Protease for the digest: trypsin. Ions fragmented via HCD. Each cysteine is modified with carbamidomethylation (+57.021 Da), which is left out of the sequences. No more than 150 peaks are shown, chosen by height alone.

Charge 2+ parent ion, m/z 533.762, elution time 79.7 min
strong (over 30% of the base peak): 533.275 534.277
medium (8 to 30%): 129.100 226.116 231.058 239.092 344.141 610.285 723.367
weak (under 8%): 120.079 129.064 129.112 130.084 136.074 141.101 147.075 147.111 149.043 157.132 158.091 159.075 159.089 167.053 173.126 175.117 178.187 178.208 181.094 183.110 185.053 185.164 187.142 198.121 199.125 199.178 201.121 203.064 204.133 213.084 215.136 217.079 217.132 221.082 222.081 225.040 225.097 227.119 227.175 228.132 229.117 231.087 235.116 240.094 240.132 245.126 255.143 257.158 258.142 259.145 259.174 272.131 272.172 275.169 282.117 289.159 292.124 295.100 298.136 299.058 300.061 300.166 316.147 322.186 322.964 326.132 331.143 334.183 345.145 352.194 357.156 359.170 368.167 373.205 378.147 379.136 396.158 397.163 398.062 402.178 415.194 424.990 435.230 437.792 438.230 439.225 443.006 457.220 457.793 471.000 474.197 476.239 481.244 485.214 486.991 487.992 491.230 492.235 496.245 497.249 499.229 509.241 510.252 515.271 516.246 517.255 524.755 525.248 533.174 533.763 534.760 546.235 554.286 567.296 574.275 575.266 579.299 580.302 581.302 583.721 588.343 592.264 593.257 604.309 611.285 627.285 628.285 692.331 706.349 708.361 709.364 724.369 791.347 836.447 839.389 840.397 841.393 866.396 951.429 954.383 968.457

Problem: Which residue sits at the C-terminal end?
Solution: V = valine.

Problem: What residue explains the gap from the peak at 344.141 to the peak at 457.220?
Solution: The gap is 113.079, which matches leucine or isoleucine (L/I), residue mass 113.084.

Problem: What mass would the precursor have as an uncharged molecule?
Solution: 1065.509 Da, obtained as 2 × (m/z − 1.00728).

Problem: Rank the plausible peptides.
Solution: DDILNGSHPV, confident

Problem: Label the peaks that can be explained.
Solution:
mz,ion
610.285,y(6)
723.367,y(7)
344.141,b(3)
231.058,b(2)
396.158,int(NGSH)
724.369,y(7) M+1
496.245,y(5)
215.136,y(2)
611.285,y(6) M+1
352.194,y(3)
203.064,a(2)
316.147,a(3)
282.117,int(GSH)
439.225,y(4)
593.257,y(6)-NH3
836.447,y(8)
334.183,y(3)-H2O
628.285,b(6)
345.145,b(3) M+1
706.349,y(7)-NH3
397.163,int(NGSH) M+1
524.755,precursor-H2O²⁺
497.249,y(5) M+1
457.220,b(4)
476.239,y(9)²⁺
326.132,b(3)-H2O